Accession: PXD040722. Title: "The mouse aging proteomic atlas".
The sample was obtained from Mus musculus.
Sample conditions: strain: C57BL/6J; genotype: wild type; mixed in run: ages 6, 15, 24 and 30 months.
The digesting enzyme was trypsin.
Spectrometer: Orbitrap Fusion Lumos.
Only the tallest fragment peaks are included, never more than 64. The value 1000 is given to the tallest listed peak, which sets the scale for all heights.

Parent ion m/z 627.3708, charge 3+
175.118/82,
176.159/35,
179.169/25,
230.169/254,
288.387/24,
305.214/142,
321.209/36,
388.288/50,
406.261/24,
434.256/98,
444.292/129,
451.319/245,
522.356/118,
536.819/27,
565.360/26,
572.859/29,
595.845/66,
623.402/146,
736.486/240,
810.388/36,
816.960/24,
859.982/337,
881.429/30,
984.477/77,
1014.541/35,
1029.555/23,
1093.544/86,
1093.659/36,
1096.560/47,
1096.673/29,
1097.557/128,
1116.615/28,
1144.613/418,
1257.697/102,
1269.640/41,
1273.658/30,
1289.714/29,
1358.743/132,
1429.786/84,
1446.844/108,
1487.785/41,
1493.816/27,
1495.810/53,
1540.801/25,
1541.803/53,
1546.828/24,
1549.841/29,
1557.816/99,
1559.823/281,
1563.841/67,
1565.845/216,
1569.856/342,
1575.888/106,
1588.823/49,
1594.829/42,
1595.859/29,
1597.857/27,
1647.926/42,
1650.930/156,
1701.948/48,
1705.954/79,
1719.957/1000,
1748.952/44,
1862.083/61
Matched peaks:
451.319 y1
522.356 y2
623.402 y3
736.486 y4
1014.541 y6
1446.844 y7
434.256 b1
1144.613 b4
1257.697 b5
1358.743 b6
1429.786 b7
406.261 a1
1116.615 a4
305.214 intact tag
Peptide: [+304.2071]-EK[+304.2071]M[+31.9898]DLTAK[+304.2071]
How sure: highly likely, 85%
Other contenders: -
PTMs: a TMTpro tag on the N-terminus, a TMTpro tag on K2, dioxidation on M3 and a TMTpro tag on K8; Precursor mass error: -0.0 ppm; Cleavages seen: 6 of 7; Taxon: Mus musculus; Residues the ladder does not order: M3-D4